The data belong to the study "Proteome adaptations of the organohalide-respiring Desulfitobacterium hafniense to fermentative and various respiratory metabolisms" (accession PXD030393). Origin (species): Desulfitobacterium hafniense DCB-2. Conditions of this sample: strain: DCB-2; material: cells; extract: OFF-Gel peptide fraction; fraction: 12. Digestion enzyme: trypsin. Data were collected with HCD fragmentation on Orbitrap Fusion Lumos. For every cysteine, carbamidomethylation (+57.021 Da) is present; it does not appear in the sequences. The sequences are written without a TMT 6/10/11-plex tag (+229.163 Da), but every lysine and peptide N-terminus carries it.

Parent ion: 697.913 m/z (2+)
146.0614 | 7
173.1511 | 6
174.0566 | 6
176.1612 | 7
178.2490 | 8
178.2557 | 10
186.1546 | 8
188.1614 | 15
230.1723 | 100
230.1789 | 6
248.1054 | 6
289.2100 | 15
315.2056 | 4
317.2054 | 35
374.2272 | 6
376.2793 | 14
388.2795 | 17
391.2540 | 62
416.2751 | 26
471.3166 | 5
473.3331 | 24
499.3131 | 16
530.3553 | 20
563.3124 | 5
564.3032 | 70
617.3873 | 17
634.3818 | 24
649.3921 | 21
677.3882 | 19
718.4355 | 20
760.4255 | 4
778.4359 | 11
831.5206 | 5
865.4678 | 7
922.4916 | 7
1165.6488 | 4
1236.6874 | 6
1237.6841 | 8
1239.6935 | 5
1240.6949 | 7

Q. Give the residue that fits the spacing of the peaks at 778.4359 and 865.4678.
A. The gap amounts to 87.0319; the matching residue is serine (S) at residue mass 87.0320.

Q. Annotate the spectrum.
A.
  376.2793 y1 +K
  473.3331 y2 +P
  530.3553 y3 +G
  617.3873 y4 +S
  718.4355 y5 +T
  831.5206 y6 +I
  317.2054 b1 +S
  374.2272 b2 +G
  564.3032 b3 +W(kyn)
  677.3882 b4 +I
  778.4359 b5 +T
  865.4678 b6 +S
  922.4916 b7 +G
  760.4255 b5-H2O
  289.2100 a1
  649.3921 a4
  248.1054 internal GW(kyn)
  230.1723 whole tag

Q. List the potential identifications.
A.
  SGW(kyn)ITSGPK (90%)

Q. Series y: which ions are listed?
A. y1, y2, y3, y4, y5 and y6.

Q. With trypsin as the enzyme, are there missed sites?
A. No site was missed.